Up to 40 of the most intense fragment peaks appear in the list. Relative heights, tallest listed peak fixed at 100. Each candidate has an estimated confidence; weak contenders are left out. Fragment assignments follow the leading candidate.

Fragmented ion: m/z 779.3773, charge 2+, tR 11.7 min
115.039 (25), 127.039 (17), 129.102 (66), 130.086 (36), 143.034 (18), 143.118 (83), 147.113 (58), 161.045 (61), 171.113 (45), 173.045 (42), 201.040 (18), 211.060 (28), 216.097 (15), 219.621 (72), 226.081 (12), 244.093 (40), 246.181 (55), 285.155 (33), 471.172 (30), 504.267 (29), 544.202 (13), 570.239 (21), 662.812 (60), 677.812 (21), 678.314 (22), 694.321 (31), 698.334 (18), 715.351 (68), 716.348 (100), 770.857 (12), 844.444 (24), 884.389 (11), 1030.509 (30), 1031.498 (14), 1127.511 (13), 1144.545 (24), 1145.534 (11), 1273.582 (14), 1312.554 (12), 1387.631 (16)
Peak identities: 129.102: y1-H2O | 130.086: y1-NH3 | 143.118: a2 | 147.113: y1 | 171.113: b2 | 216.097: internal NE-CO | 226.081: internal NE-H2O | 244.093: internal NE | 246.181: y2 | 285.155: b3 | 471.172: internal PDEE | 504.267: y4 | 570.239: internal PDEEV | 694.321: y12^2 | 698.334: y6-H2O | 716.348: y6 | 770.857: prec-NH3^2 | 844.444: y7 | 1030.509: y9 | 1127.511: y10-NH3 | 1144.545: y10 | 1273.582: y11 | 1312.554: b12 | 1387.631: y12
Putative peptide: AVNENGEKPDEEVK
How sure: 0.99
Other possibilities: none close
Modifications: none
Calculated mass: 1556.7318 Da
Precursor mass error: +5.3 ppm
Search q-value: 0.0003
Residues whose order the peaks leave open: A1-V2, G6-E7, P9-D10

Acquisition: The sample analysed here came from Plasmodium falciparum 3D7. The sample: material: parasite lysate (asexual erythrocytic stages); genotype: GFP-expressing control; treatment: GFP-Trap immunoprecipitation; time: asynchronous culture; medium: RPMI 1640-albumax with human erythrocytes; extract: GFP-Trap eluate, in-gel tryptic digest. The peptides result from digestion with trypsin. Spectra were acquired by HCD fragmentation; the instrument was Q Exactive HF.